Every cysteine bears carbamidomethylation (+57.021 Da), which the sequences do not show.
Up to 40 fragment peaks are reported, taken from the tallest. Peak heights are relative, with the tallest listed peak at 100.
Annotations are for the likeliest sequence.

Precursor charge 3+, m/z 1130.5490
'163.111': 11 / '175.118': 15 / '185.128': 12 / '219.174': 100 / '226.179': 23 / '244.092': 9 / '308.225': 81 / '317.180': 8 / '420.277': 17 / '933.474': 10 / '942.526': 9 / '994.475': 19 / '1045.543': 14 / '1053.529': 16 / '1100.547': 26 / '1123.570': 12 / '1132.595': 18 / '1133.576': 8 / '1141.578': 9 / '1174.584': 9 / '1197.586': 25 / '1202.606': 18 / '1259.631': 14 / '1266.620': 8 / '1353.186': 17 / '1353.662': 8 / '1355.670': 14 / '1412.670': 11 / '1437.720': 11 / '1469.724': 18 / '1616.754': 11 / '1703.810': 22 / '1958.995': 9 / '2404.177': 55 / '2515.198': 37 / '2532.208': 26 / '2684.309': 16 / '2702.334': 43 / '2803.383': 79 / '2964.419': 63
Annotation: {"1197.586": "y11", "1703.810": "y17", "994.475": "y19++", "1469.724": "y15", "1053.529": "y9", "175.118": "y1", "1355.670": "y13", "185.128": "b2", "1412.670": "y14", "1616.754": "y16"}
ID: LADLCTGLQGFLIFHSFGGGTGSGFASLLM[Oxidation]E[Methyl]R
Probability correct: 0.35
Neutral mass: 3388.625 Da

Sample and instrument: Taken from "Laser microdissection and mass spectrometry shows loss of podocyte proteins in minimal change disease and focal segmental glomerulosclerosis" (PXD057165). The biological source of the sample is Homo sapiens. Experimental condition: material: kidney glomeruli (laser-microdissected, FFPE biopsy); clinical group: primary focal segmental glomerulosclerosis. The protease here was trypsin. The experiment used Q Exactive as its mass spectrometer.